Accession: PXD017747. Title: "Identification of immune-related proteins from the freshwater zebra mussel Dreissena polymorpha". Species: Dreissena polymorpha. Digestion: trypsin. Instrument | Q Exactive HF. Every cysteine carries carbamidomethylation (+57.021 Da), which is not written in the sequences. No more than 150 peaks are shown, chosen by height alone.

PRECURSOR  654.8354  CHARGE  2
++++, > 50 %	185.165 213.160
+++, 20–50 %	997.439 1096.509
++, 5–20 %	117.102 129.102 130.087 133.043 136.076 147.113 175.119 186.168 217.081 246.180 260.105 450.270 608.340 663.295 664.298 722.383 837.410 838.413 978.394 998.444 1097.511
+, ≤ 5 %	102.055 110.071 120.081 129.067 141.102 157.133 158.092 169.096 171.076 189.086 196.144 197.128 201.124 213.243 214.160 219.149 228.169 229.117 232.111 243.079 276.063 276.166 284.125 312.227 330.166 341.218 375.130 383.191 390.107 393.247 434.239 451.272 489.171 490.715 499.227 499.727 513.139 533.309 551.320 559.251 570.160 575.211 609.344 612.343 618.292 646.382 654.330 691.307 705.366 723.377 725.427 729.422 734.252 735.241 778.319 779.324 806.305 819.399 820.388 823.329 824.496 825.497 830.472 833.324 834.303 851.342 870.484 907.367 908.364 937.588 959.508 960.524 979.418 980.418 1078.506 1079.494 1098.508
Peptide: VIVCDNGTGFVK
Confidence: firm
Not ruled out: n/a
Modified residues: only the fixed ones
Chemical formula: C57H93N15O18S
Precursor error: +1.4 ppm
Explained intensity: 71%
Bond coverage: 10 of 11
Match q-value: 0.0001
Source protein: Actin-related protein 2 (DPMN_071390, A0A9D3Z2V3)
Protein's organism: Dreissena polymorpha
Neutral mass: 1307.656 Da
Order not fixed by the main ion series: V1-I2
Matched peaks:
120.081,immonium F
129.102,y1-H2O
130.087,y1-NH3
133.043,immonium C(cam)
147.113,y1
185.165,a2
186.168,a2+i
213.160,b2
228.169,y2-H2O
232.111,int VC-CO
246.180,y2
260.105,int VC
276.063,int CD
312.227,b3
375.130,int VCD
390.107,int CDN
393.247,y3
450.270,y4
451.272,y4+i
490.715,y9-NH3^2
499.227,y9^2
499.727,y9^2+i
533.309,y5-H2O
551.320,y5
608.340,y6
609.344,y6+i
722.383,y7
819.399,y8-H2O
820.388,y8-NH3
837.410,y8
838.413,y8+i
980.418,y9-NH3
997.439,y9
998.444,y9+i
1078.506,y10-H2O
1096.509,y10
1097.511,y10+i
1098.508,y10+2i